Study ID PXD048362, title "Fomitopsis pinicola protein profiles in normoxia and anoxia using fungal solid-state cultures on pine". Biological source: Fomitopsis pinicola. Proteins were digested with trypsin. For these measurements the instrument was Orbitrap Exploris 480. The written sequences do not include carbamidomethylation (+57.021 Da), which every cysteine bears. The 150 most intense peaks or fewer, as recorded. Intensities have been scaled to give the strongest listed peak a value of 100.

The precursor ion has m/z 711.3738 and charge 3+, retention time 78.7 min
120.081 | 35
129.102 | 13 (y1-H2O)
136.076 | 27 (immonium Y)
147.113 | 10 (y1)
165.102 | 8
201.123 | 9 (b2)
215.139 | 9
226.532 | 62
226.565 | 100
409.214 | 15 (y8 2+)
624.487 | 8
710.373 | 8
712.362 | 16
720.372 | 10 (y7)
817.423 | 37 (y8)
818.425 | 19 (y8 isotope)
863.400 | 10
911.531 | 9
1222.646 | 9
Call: VTPGQQISVYELPSMGLQGK
Conf.: 0.60
Next best: something unlisted - 0.40
Observed mass: 2131.100 Da